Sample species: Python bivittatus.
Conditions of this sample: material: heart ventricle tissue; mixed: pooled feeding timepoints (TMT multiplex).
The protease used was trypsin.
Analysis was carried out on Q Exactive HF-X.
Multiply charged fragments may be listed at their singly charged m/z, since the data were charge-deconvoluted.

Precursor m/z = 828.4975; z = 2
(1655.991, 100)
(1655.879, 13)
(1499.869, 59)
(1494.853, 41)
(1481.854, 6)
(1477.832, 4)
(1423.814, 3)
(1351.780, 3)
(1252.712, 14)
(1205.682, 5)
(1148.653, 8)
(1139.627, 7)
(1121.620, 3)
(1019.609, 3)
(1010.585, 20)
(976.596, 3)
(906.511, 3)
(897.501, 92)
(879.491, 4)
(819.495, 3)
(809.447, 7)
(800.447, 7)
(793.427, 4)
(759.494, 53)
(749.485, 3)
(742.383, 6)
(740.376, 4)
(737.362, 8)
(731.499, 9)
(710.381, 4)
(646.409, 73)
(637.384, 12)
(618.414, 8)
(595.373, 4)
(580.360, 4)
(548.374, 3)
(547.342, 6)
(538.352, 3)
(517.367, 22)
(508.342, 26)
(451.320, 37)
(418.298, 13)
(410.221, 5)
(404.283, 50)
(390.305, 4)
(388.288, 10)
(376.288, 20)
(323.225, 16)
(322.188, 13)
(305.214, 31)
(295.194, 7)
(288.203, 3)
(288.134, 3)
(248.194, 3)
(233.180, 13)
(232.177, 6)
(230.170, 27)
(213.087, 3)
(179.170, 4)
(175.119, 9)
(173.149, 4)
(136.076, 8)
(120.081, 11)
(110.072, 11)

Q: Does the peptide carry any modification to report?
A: Yes, this peptide has a TMTpro tag on the N-terminus and a TMTpro tag on K9.

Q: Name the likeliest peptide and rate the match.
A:
1) (+304.21)-VLELPYEGK(+304.21) - secure

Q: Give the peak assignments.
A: 136.08 is imm Y | 305.21 is whole tag | 376.29 is a1+ | 404.28 is b1+ | 451.32 is y1+ | 508.34 is y2+ | 517.37 is b2+ | 618.41 is a3+ | 637.38 is y3+ | 646.41 is b3+ | 731.50 is a4+ | 759.49 is b4+ | 800.45 is y4+ | 819.50 is precursor-H2O++ | 879.49 is y5-H2O+ | 897.50 is y5+ | 1010.59 is y6+ | 1019.61 is b6+ | 1121.62 is y7-H2O+ | 1139.63 is y7+ | 1148.65 is b7+ | 1205.68 is b8+ | 1252.71 is y8+ | 1655.99 is precursor+